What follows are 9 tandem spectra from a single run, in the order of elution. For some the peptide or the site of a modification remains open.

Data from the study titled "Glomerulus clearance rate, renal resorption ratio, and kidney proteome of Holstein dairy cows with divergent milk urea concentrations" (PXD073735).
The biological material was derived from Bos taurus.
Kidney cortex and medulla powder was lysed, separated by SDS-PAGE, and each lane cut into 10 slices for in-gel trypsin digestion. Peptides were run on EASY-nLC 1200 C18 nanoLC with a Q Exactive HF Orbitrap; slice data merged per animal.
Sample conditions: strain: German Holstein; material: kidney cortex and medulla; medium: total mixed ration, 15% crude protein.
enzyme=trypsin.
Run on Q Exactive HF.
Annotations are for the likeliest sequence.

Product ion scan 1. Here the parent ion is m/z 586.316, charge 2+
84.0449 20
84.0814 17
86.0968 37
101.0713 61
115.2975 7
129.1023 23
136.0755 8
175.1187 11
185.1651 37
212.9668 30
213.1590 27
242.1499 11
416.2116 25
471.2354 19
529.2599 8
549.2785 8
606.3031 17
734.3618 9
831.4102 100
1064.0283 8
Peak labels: y1 at 175.1187; y5 at 549.2785; y6 at 606.3031; y8 at 734.3618; y9 at 831.4102; y9++ at 416.2116; b2 at 213.1590; y10-H2O++ at 471.2354; a2 at 185.1651; int. LQ at 242.1499; imm Q-NH3 at 84.0449; imm L/I at 86.0968; imm Q at 101.0713
Best match: VLQPGAGATMAR
Probability correct: 99%
Runners-up: none

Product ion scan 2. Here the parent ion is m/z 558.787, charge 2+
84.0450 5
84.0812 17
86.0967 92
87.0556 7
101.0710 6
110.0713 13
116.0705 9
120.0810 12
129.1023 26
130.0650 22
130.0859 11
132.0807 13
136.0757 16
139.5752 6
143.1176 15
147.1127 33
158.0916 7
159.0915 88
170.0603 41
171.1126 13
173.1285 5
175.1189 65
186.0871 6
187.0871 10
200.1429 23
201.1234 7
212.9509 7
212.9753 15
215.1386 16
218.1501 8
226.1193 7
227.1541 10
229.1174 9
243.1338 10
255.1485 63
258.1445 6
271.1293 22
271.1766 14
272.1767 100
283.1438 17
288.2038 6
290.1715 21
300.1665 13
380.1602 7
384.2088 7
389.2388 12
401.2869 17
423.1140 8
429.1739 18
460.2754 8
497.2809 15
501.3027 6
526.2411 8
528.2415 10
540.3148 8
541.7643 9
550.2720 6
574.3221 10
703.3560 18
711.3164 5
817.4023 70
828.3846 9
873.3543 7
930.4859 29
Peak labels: y1 at 147.1127; y2 at 290.1715; y3 at 389.2388; y4 at 460.2754; y5 at 574.3221; y6 at 703.3560; y7 at 817.4023; y8 at 930.4859; b2 at 300.1665; y1-H2O at 129.1023; y1-NH3 at 130.0859; b6-NH3 at 711.3164; a2 at 272.1767; parent-NH3++ at 550.2720; int. AV-CO at 143.1176; int. NA-CO at 158.0916; int. AV at 171.1126; int. NA at 186.0871; int. VE(+14.02)-CO at 215.1386; int. VE(+14.02) at 243.1338; int. NENA at 429.1739; imm E-H2O at 84.0450; imm K-NH3 at 84.0812; imm L/I at 86.0967; imm N at 87.0556; imm W at 159.0915
Best match: WLNENAVE(+14.02)K
Probability correct: 90%
Runners-up: none

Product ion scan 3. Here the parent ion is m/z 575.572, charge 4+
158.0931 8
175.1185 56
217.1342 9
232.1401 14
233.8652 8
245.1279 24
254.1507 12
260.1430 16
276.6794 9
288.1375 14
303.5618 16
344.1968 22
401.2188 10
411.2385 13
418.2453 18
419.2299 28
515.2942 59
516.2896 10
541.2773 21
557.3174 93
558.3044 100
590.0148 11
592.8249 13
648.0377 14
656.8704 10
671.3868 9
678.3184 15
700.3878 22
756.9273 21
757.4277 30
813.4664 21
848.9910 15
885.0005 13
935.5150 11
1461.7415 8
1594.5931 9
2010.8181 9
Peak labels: y1 at 175.1185; y10++ at 592.8249; y11++ at 656.8704; y12++ at 700.3878; y13++ at 756.9273; y14++ at 813.4664; y15++ at 848.9910; y16+++ at 590.0148; b2 at 288.1375; y1-NH3 at 158.0931; a2 at 260.1430; y13++ isotope at 757.4277
Best match: LC(+71.04)AATAAILSKPEDRVNVTVR via the M+1 peak
Probability correct: 90%
Runners-up: none

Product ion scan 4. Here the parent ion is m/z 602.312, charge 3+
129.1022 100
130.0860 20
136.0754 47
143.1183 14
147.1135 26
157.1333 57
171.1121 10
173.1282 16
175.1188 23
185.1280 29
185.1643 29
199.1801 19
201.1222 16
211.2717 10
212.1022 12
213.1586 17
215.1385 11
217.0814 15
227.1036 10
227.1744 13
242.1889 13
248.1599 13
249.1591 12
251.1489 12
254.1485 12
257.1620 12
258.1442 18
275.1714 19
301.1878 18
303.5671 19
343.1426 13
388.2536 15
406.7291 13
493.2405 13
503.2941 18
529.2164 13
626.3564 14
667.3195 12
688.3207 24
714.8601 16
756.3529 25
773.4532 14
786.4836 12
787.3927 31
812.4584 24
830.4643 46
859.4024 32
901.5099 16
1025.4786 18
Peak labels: y1 at 147.1135; y2 at 275.1714; y3 at 388.2536; y7 at 773.4532; y8 at 830.4643; y9 at 901.5099; b2 at 185.1280; b8 at 756.3529; y1-H2O at 129.1022; y1-NH3 at 130.0860; y2-H2O at 257.1620; y2-NH3 at 258.1442; y8-H2O at 812.4584; y8-H2O++ at 406.7291; a2 at 157.1333
Best match: IAEENGAAFAGGTNLIQK via the M+1 peak
Probability correct: 85%
Runners-up: none

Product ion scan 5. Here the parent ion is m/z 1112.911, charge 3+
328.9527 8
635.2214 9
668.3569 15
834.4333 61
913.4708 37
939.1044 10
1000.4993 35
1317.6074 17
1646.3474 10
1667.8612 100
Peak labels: none
Best match: not identified

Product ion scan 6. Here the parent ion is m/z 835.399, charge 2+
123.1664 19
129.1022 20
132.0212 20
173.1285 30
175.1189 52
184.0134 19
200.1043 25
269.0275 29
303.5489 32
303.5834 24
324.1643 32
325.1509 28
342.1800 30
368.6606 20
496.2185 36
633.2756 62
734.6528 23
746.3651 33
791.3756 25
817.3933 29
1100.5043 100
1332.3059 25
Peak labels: y1 at 175.1189; y4 at 496.2185; y5 at 633.2756; y6 at 746.3651; y7 at 817.3933; y10 at 1100.5043; b2 at 200.1043; b4 at 342.1800; b4-H2O at 324.1643; b4-NH3 at 325.1509
Best match: QAAAIDPDAALHAVC(+47.98)R
Probability correct: 85%
Runners-up: none

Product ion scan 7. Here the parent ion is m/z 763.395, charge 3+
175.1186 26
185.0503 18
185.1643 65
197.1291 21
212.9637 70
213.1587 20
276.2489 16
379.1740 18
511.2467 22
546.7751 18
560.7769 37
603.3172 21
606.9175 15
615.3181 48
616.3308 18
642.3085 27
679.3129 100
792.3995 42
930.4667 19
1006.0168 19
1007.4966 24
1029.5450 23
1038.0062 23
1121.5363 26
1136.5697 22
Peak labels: y1 at 175.1186; y3 at 379.1740; y7 at 679.3129; y8 at 792.3995; y19++ at 1038.0062; b2 at 213.1587; b10 at 1136.5697; y7-CH4SO at 615.3181; a2 at 185.1643; int. PV at 197.1291
Best match: VIPSIQHMETPVYLGATAGM(+15.99)R via the M+1 peak
Probability correct: 90%
Runners-up: none

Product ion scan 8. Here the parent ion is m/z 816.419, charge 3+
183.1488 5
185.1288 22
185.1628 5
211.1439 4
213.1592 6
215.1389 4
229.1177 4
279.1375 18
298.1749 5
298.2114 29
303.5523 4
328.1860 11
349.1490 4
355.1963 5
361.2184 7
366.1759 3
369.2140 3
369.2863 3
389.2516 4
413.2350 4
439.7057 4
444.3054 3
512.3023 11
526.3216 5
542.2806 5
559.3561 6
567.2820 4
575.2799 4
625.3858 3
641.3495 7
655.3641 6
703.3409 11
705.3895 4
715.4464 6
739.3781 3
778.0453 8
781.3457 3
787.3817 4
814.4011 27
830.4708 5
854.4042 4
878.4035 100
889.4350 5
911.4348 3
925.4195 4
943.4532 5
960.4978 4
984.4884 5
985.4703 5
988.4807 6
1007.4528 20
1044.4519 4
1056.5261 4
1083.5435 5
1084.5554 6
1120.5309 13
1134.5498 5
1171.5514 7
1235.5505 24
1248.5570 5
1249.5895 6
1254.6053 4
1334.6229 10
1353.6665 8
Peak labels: y3 at 389.2516; y5 at 559.3561; y7 at 715.4464; y8 at 830.4708; y10++ at 567.2820; b2 at 211.1439; b3 at 298.1749; b9 at 984.4884; b10 at 1083.5435; a2 at 183.1488; b10 isotope at 1084.5554
Best match: IPSLNVDC(+71.04)AVLDC(+71.04)EDGVAVNKK via the M+3 peak
Probability correct: 90%
Runners-up: none

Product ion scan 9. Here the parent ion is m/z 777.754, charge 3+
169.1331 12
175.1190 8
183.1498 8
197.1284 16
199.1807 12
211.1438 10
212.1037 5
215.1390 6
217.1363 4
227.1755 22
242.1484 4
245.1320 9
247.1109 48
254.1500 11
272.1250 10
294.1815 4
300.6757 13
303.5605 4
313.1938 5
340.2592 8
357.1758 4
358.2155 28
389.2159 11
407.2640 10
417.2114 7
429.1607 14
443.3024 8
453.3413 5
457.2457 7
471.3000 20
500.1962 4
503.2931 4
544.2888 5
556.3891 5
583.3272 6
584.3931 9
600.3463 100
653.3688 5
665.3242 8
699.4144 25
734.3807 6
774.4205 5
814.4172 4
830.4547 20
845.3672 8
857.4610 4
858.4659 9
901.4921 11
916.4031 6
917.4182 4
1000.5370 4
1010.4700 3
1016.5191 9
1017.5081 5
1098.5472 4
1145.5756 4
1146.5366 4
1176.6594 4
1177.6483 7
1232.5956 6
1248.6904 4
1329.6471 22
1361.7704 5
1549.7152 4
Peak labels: y1 at 175.1190; y4 at 503.2931; y5 at 600.3463; y5++ at 300.6757; y6 at 699.4144; y7 at 830.4547; y8 at 901.4921; y9 at 1016.5191; y11 at 1232.5956; y12 at 1329.6471; y12++ at 665.3242; b2 at 227.1755; b3 at 358.2155; b4 at 471.3000; a2 at 199.1807; a4 at 443.3024; int. PV-CO at 169.1331; int. LP-CO at 183.1498; int. PV at 197.1284; int. LP at 211.1438; int. PN at 212.1037; int. LT at 215.1390; int. LM-CO at 217.1363; int. LM at 245.1320; int. PVG at 254.1500; int. PVGY at 417.2114; int. PSED at 429.1607; int. PSEDA at 500.1962
Best match: LLMLLPVGYPSEDAMVPNLTR via the M+2 peak
Probability correct: 99%
Runners-up: none